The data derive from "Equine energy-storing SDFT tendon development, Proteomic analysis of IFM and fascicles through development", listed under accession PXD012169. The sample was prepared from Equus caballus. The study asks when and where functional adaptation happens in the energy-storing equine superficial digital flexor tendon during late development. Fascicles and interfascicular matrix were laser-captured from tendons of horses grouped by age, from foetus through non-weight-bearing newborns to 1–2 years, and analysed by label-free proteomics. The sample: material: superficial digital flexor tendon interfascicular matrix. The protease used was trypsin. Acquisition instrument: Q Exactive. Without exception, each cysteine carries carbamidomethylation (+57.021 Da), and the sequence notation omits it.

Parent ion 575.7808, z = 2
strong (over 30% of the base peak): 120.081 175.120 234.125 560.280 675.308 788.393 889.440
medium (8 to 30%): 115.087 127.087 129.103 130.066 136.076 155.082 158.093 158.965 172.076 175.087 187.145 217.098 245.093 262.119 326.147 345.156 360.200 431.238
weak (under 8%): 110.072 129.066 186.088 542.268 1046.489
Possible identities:
1) NFTLDEAGQR: high
Chemical formula: C48H75N15O18; Precursor mass error: +4.9 ppm; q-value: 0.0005; Source protein: Plasma membrane ascorbate-dependent reductase CYBRD1 (CYBRD1, A0A9L0RGX1); Position in protein: 324-333; Precursor neutral mass: 1149.547 Da; Order taken from the database: N1-F2, G8-Q9
Annotated peaks:
F immonium: 120.081
a2+: 234.125
y8+: 889.440
y6+: 675.308
y5+: 560.280
y7+: 788.393
y1+: 175.120
b2+: 262.119
y4+: 431.238
b3-H2O+: 345.156
b2-NH3+: 245.093
y1-NH3+: 158.093
y3+: 360.200
int(GQ): 186.088
y5-H2O+: 542.268
int(AG): 129.066